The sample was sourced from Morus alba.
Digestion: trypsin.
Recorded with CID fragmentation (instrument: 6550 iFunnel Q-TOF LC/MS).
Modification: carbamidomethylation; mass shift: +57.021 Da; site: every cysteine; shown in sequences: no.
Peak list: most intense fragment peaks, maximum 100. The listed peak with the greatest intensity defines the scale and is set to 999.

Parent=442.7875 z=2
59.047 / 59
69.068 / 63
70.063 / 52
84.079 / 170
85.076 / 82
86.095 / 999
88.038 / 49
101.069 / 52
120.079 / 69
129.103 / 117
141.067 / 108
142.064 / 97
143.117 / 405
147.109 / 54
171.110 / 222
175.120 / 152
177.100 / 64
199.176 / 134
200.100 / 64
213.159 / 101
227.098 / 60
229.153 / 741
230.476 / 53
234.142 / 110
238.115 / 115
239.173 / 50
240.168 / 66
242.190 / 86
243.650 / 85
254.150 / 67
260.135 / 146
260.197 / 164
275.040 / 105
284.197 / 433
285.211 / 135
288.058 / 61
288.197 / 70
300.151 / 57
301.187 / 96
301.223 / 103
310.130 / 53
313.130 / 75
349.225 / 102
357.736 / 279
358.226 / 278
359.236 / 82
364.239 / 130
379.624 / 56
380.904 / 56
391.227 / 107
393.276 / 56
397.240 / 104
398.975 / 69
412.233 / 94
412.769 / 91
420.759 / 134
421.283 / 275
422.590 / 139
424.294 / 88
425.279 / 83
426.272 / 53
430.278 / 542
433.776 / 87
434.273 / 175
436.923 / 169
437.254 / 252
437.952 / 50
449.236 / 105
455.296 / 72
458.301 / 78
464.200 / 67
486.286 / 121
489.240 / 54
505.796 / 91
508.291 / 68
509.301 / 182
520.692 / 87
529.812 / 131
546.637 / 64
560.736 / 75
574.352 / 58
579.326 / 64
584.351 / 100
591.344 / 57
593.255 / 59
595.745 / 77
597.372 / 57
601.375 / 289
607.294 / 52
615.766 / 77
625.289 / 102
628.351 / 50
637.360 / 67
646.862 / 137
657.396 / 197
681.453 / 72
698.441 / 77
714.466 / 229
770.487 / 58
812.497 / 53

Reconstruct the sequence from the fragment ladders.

With m/z 442.7875 and charge 2+, the precursor has a neutral mass of 883.560 Da.

Stepping through the y ions from the C-terminus, beginning from water plus a proton (19.018):
y1 175.120: +156.102 = R
y3 359.236: +184.116 = possibly A + L/I (order not shown)
y4 430.278: +71.042 = A
y5 601.375: +171.097 = K(+43.01)
y6 714.466: +113.091 = L/I
End of the y ladder to MH+: 170.10 = possibly A + V, or G + L/I (order not shown)

Take a proton (1.007) as the start and read the b series from the N-terminus:
b2 171.110: +170.103 = possibly A + V, or G + L/I (order not shown)
b3 284.197: +113.087 = L/I
b4 455.296: +171.099 = K(+43.01)
b6 597.372: +142.076 = maybe A + A
Last b ion to MH+ minus water: 269.19 = possibly L/I + R (order not shown)

b 597.372 plus y 359.236 differs from the neutral mass plus two protons by 71.03 = A
b 597.372 plus y 175.120 differs from the neutral mass plus two protons by 113.08 = L/I

Reading, N- to C-terminus: (170.103 Da)LK[Carbamyl]AALR (unresolved stretches are given as masses). I and L are not distinguished.

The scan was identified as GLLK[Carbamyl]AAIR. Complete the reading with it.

170.103 Da is GL, whose residues add up to 170.106.
Whole peptide: calculated 883.560 Da, measured 883.560.

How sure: fairly high, 90%
What each peak is: 86.095 -> imm. L/I | 143.117 -> a2 | 171.110 -> b2 | 175.120 -> y1 | 284.197 -> b3 | 349.225 -> y6-NH3^2+ | 357.736 -> y6^2+ | 359.236 -> y3 | 430.278 -> y4 | 433.776 -> precursor-H2O^2+ | 434.273 -> precursor-NH3^2+ | 455.296 -> b4 | 509.301 -> b5-NH3 | 584.351 -> y5-NH3 | 597.372 -> b6 | 601.375 -> y5 | 714.466 -> y6